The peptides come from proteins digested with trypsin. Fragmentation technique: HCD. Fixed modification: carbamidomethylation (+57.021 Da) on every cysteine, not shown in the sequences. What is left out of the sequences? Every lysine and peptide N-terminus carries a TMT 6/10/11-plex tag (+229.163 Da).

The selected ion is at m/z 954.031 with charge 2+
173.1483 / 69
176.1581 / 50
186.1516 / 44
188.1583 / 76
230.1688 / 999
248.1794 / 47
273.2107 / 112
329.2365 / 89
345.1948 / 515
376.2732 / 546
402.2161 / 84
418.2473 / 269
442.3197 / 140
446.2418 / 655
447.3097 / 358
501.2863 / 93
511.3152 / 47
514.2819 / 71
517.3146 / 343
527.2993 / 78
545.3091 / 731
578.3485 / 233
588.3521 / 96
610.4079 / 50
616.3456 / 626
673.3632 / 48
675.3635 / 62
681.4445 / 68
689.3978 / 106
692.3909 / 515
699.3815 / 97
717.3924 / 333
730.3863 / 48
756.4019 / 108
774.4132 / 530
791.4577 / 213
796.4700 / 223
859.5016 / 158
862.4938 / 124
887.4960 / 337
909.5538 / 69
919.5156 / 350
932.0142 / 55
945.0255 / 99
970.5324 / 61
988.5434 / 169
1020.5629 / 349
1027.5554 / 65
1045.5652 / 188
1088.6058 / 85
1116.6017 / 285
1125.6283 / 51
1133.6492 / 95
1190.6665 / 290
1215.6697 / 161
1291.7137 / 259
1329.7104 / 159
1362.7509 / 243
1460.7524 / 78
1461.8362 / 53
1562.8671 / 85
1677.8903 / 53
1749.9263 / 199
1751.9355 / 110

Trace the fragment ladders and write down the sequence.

The precursor has m/z 954.031 and charge 2+, which gives a neutral mass of 1906.047 Da.

y series, read from the C-terminus, starting from water plus a proton (19.018):
y1 376.2732: +357.2554 = K(+229.16)
y2 447.3097: +71.0365 = A
y3 578.3485: +131.0388 = M
y4 692.3909: +114.0424 = N
y5 791.4577: +99.0668 = V
y6 862.4938: +71.0361 = A
y7 919.5156: +57.0218 = G
y8 1020.5629: +101.0473 = T
y9 1133.6492: +113.0863 = L/I
y10 1190.6665: +57.0173 = G
y11 1291.7137: +101.0472 = T
y12 1362.7509: +71.0372 = A
y14 1562.8671: +200.1162 = a gap consistent with L/I + S, or T + V
MH+ minus the last y ion: 344.19 = D with the terminal +229.16

b series, read from the N-terminus, starting from a proton (1.007):
b1 345.1948: +344.1875 = D with the terminal +229.16
b2 446.2418: +101.0470 = T
b3 545.3091: +99.0673 = V
b4 616.3456: +71.0365 = A
b5 717.3924: +101.0468 = T
b6 774.4132: +57.0208 = G
b7 887.4960: +113.0828 = L/I
b8 988.5434: +101.0474 = T
b9 1045.5652: +57.0218 = G
b10 1116.6017: +71.0365 = A
b11 1215.6697: +99.0680 = V
b12 1329.7104: +114.0407 = N
b13 1460.7524: +131.0420 = M
Last b ion to MH+ minus water: 428.29 = a gap consistent with A + K(+229.16)

DTVATGLTGAVNMAK, calculated mass 1906.060 Da, is the peptide that was matched. The mass differences alone cannot distinguish L from I.

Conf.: 99%
Labelled peaks: 230.1688 = tag ion, 345.1948 = b1, 376.2732 = y1, 418.2473 = a2, 446.2418 = b2, 447.3097 = y2, 517.3146 = a3, 527.2993 = b3-H2O, 545.3091 = b3, 578.3485 = y3, 588.3521 = a4, 616.3456 = b4, 673.3632 = y12-NH3++, 675.3635 = y4-NH3, 689.3978 = a5, 692.3909 = y4, 699.3815 = b5-H2O, 717.3924 = b5, 756.4019 = b6-H2O, 774.4132 = b6, 791.4577 = y5, 859.5016 = a7, 862.4938 = y6, 887.4960 = b7, 919.5156 = y7, 945.0255 = precursor-H2O++, 970.5324 = b8-H2O, 988.5434 = b8, 1020.5629 = y8, 1027.5554 = b9-H2O, 1045.5652 = b9, 1088.6058 = a10, 1116.6017 = b10, 1133.6492 = y9, 1190.6665 = y10, 1215.6697 = b11, 1291.7137 = y11, 1329.7104 = b12, 1362.7509 = y12, 1460.7524 = b13, 1562.8671 = y14